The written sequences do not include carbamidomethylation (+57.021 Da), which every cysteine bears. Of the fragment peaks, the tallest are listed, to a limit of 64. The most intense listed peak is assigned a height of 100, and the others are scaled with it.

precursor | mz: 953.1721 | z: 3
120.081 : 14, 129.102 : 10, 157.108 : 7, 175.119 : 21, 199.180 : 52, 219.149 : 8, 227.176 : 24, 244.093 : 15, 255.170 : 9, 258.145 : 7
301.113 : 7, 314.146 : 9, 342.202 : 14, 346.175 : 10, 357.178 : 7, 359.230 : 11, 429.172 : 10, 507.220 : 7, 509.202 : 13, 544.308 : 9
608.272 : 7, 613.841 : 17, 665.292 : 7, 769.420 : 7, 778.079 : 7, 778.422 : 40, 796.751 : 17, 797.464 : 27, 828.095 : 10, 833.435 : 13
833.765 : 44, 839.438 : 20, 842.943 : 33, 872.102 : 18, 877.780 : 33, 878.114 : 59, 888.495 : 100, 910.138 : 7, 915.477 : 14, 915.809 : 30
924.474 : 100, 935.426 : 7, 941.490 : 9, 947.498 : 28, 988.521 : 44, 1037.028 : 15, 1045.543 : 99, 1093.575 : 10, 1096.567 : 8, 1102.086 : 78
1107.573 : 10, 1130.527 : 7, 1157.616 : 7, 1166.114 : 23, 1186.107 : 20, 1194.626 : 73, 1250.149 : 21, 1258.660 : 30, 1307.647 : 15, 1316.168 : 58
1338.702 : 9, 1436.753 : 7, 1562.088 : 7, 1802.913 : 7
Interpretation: LLDQGQLNKYESLELCRPVLQQGR
Assignment confidence: 99%
Other contenders: n/a
PTMs: only the fixed ones
Elemental formula: C123H205N37O39S
Monoisotopic mass: 2856.4916 Da
Matched intensity: 71%
Backbone bonds with an ion: 13 of 23
Protein match: Clathrin heavy chain 1 (CLTC, Q00610)
Residues: 421-444
Protein's organism: Homo sapiens
Order not shown by the fragments: S12-E14, L15-R17, P18-G23
Peaks accounted for:
175.119  y1
797.464  y7
613.841  y10++
778.422  y13++
842.943  y14++
924.474  y15++
988.521  y16++
1045.543  y17++
1102.086  y18++
1166.114  y19++
1194.626  y20++
1258.660  y21++
839.438  y21+++
1316.168  y22++
877.780  y22+++
227.176  b2
342.202  b3
157.108  y1-H2O
1096.567  y9-NH3
1338.702  y11-NH3
769.420  y13-H2O++
915.477  y15-H2O++
1037.028  y17-NH3++
1093.575  y18-NH3++
1186.107  y20-NH3++
1250.149  y21-NH3++
1307.647  y22-NH3++
199.180  a2
947.498  p-NH3+++
244.093  int. DQ
301.113  int. DQG
314.146  int. QGQ
357.178  int. LDQ
429.172  int. DQGQ
878.114  y22+++ isotope

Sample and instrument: The specimen is from Homo sapiens. The fragmentation method was HCD.